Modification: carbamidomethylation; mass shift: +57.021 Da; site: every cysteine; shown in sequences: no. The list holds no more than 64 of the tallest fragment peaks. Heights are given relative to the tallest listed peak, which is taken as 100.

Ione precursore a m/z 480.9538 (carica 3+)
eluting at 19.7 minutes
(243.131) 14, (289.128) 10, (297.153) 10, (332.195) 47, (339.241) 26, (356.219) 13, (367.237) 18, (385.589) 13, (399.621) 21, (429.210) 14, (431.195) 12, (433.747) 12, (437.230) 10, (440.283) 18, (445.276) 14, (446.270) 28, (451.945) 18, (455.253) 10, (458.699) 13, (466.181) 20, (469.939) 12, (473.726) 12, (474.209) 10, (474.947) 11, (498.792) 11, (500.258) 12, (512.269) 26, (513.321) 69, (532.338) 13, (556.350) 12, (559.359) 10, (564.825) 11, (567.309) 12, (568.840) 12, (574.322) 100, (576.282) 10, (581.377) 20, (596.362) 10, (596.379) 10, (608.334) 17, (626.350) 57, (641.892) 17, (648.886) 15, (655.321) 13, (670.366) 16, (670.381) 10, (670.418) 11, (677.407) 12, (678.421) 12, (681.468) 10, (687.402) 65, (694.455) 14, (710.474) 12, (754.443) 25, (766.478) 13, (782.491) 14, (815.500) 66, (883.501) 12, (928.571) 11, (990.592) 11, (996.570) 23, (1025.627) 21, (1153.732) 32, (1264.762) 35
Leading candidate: SAEKPIKIEIANK, confident, 99%
Modifications: none; Elemental formula: C64H113N17O20; Error: +3.3 ppm; Explained intensity: 56%; Cleavages seen: 10 of 12; Precursor neutral mass: 1439.840 Da
Peak assignments:
(243.131) 14 internal IE, (289.128) 10 ?, (297.153) 10 ?, (332.195) 47 y3, (339.241) 26 internal KPI, (356.219) 13 internal IEI, (367.237) 18 ?, (385.589) 13 ?, (399.621) 21 ?, (429.210) 14 ?, (431.195) 12 ?, (433.747) 12 ?, (437.230) 10 ?, (440.283) 18 ?, (445.276) 14 y4, (446.270) 28 ?, (451.945) 18 y12^3, (455.253) 10 ?, (458.699) 13 ?, (466.181) 20 ?, (469.939) 12 ?, (473.726) 12 ?, (474.209) 10 ?, (474.947) 11 precursor-H2O^3, (498.792) 11 b9^2, (500.258) 12 ?, (512.269) 26 ?, (513.321) 69 y9^2, (532.338) 13 ?, (556.350) 12 ?, (559.359) 10 ?, (564.825) 11 ?, (567.309) 12 ?, (568.840) 12 ?, (574.322) 100 y5, (576.282) 10 ?, (581.377) 20 ?, (596.362) 10 ?, (596.379) 10 ?, (608.334) 17 b6-H2O, (626.350) 57 b6, (641.892) 17 y11^2, (648.886) 15 ?, (655.321) 13 ?, (670.366) 16 ?, (670.381) 10 y6-NH3, (670.418) 11 ?, (677.407) 12 y12^2, (678.421) 12 ?, (681.468) 10 ?, (687.402) 65 y6, (694.455) 14 ?, (710.474) 12 ?, (754.443) 25 b7, (766.478) 13 ?, (782.491) 14 ?, (815.500) 66 y7, (883.501) 12 ?, (928.571) 11 y8, (990.592) 11 ?, (996.570) 23 b9, (1025.627) 21 y9, (1153.732) 32 y10, (1264.762) 35 y11-H2O

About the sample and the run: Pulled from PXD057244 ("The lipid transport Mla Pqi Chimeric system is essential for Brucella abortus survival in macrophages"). Sample source (organism): Brucella abortus. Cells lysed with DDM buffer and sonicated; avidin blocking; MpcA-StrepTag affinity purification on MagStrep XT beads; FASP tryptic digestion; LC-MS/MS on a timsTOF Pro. The sample: material: cell lysate; extract: Strep-tag affinity pull-down of MpcA (MagStrep XT beads). The protease used was trypsin. Spectrometer: timsTOF Pro.